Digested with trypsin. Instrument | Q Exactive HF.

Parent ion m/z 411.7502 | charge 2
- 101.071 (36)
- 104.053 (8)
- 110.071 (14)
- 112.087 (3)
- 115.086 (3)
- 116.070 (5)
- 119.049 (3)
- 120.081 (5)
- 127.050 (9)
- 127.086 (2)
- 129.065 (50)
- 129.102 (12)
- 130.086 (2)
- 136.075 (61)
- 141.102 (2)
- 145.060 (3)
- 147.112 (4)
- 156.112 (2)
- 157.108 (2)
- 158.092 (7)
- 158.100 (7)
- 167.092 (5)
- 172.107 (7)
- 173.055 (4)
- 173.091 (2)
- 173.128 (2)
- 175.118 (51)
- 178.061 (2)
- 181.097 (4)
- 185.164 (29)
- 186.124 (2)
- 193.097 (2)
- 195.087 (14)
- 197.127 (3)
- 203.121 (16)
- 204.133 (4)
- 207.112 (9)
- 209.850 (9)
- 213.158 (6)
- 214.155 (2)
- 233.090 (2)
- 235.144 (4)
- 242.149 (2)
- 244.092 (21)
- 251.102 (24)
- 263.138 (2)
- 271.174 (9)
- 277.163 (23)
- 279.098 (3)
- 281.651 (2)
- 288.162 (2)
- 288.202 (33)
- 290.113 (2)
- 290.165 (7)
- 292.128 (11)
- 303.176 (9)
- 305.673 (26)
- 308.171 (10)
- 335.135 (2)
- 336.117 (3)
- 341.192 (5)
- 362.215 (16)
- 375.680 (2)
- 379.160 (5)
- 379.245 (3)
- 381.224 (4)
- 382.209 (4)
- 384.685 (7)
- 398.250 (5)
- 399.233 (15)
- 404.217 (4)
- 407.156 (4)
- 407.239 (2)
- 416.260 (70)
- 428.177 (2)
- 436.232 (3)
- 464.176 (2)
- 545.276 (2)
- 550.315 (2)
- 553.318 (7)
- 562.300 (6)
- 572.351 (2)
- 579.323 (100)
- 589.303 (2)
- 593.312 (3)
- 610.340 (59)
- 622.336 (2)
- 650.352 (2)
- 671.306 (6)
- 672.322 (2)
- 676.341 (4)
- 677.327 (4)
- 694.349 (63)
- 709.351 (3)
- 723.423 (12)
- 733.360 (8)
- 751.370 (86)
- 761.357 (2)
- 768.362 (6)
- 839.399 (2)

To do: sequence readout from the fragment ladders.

The neutral mass is 821.486 Da for the 2+ precursor at m/z 411.7502.

Reading from the C-terminal end, the y series starts at water plus a proton (19.018):
y1 175.118: +156.100 = R
y2 303.176: +128.058 = Q
y3 416.260: +113.084 = L/I
y4 553.318: +137.058 = H
y5 610.340: +57.022 = G
y6 723.423: +113.083 = L/I
From the last y ion up to MH+: 99.07 = V

b series, N-terminal residue first, counted from a proton (1.007):
b2 213.158: +212.151 = a gap, perhaps L/I + V
b4 407.239: +194.081 = a gap, perhaps G + H
Step from the last b ion to MH+ less water: 397.24 = a gap of unknown composition

Match: VLGHIQR, calculated mass 821.487 Da. The ladders do not distinguish L from I.

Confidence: almost certain, 99%
Labelled peaks: 101.071 -> immonium Q, 110.071 -> immonium H, 112.087 -> immonium R-NH3, 157.108 -> y1-H2O, 158.092 -> y1-NH3, 175.118 -> y1, 185.164 -> a2, 213.158 -> b2, 277.163 -> y4++, 303.176 -> y2, 305.673 -> y5++, 308.171 -> int LGH, 362.215 -> y6++, 379.245 -> a4, 398.250 -> y3-H2O, 399.233 -> y3-NH3, 407.239 -> b4, 416.260 -> y3, 553.318 -> y4, 593.312 -> y5-NH3, 610.340 -> y5, 723.423 -> y6
Probably mixed in: AGDYQLR, 2+, precursor 411.71. Ions: 129.065 -> b2, 244.092 -> b3, 288.202 -> y2, 407.156 -> b4, 579.323 -> y4, 694.349 -> y5, 751.370 -> y6